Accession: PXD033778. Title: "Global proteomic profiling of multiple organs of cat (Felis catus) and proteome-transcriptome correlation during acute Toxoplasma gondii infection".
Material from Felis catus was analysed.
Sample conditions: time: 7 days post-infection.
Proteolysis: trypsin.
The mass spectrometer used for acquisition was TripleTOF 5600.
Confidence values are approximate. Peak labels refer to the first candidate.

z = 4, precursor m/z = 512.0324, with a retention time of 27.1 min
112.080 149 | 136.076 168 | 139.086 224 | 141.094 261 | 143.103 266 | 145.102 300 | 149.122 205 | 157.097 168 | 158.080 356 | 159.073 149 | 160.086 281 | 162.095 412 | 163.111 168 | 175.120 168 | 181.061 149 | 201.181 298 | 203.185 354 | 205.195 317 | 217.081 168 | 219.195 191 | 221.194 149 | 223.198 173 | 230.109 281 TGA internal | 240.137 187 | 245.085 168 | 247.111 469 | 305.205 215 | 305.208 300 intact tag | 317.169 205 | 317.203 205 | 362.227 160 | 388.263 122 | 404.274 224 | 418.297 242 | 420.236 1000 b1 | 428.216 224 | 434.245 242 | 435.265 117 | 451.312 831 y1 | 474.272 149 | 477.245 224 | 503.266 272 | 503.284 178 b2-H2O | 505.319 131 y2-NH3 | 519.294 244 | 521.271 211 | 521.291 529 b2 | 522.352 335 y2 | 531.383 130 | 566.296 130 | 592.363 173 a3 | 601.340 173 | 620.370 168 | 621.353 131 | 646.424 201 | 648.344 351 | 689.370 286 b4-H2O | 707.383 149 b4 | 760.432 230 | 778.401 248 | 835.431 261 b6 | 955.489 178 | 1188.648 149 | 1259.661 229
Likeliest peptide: (+304.21)-DTVSAGVTGAVNM(+15.99)AK(+304.21)
Est. probability: 0.90
Modified residues: an iTRAQ 8-plex tag on the N-terminus, oxidation on M13 and an iTRAQ 8-plex tag on K15
Formula: C72[13C]14H149N23[15N]2O29S
Theoretical neutral mass: 2044.1084 Da
Precursor mass error: -3.9 ppm
Neutral mass: 2044.100 Da